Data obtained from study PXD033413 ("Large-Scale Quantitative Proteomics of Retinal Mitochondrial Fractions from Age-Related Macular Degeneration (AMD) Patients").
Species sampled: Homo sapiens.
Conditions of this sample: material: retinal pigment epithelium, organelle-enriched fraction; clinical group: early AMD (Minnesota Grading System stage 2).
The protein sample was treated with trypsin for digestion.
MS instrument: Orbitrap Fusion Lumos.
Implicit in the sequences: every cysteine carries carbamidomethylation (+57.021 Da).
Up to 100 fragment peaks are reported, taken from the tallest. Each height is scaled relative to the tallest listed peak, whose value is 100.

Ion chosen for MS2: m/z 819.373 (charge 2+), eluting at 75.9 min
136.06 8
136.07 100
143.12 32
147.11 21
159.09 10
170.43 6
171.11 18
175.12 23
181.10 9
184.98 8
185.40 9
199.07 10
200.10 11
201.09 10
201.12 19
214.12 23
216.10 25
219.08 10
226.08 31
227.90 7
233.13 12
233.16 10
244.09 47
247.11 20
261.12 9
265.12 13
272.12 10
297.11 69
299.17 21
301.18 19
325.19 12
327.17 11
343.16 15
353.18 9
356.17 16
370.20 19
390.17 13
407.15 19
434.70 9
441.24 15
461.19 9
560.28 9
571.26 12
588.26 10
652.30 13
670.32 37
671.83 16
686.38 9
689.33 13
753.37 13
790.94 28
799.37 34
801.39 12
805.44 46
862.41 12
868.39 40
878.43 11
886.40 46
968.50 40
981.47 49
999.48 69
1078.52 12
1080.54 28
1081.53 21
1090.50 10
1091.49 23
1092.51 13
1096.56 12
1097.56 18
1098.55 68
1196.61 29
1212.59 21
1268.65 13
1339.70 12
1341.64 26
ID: FAHTNVESLVNEYD, 0.99
Formula: C72H104N18O26; Monoisotopic mass: 1636.7369 Da; Intensity explained: 52%; Bonds covered: 9 of 13; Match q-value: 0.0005; From protein: Protein disulfide-isomerase A3 (PDIA3, P30101); Location: 184-197; Species: Homo sapiens; Observed mass: 1636.731 Da; Peptide ends: one end was not made by the enzyme; Order not shown by the fragments: F1-H3, T4-N5, Y13-D14
Annotated peaks:
imm. Y 136.07
internal-SL 201.12
internal-NV 214.12
internal-TN 216.10
internal-NE-H2O 226.08
internal-NE 244.09
y2 297.11
internal-NVE 343.16
b3 356.17
internal-NEY 407.15
b8-H2O++ 434.70
b5 571.26
b6 670.32
b7 799.37
b8-H2O 868.39
b8 886.40
b9-H2O 981.47
b9 999.48
b10-H2O 1080.54
b10-NH3 1081.53
b10 1098.55
b11 1212.59
b12 1341.64